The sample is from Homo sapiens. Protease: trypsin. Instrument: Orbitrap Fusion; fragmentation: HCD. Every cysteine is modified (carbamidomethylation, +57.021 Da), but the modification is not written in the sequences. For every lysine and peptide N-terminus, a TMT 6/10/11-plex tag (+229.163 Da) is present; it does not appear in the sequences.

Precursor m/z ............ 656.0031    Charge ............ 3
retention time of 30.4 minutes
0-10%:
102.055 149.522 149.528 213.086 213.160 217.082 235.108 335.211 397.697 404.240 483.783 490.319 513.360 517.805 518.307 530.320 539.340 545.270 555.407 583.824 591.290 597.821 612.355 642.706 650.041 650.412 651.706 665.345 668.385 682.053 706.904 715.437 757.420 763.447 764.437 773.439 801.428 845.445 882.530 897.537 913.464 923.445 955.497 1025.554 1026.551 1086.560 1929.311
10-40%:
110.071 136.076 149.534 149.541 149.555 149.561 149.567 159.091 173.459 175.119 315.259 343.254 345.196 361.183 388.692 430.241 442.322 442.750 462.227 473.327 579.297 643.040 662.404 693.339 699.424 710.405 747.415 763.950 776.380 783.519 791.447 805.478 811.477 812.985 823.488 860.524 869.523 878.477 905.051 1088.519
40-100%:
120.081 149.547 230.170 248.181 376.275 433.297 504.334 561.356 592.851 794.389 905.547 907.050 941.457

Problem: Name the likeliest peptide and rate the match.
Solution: DSFNTFFSETGAGK - near certain

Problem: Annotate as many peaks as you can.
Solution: 120.081: F immonium, 561.356: y4, 794.389: b5, 433.297: y2, 230.170: cleaved tag, 941.457: b6, 376.275: y1, 504.334: y3, 662.404: y5, 693.339: b4, 776.380: b5-H2O, 878.477: y7, 345.196: b1, 1088.519: b7, 791.447: y6, 579.297: b3, 913.464: a6, 102.055: E immonium, 923.445: b6-H2O, 1026.551: y8 iso1, 1025.554: y8, 665.345: a4, 773.439: y6-H2O

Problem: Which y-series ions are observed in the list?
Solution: y1, y2, y3, y4, y5, y6, y7 and y8.

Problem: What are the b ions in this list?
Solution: b1, b3, b4, b5, b6 and b7.

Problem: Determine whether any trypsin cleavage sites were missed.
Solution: There are none.

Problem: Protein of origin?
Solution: Tubulin alpha-1A chain (TUBA1A, Q71U36), residues 47 to 60 (other genes whose proteins hold it: 4).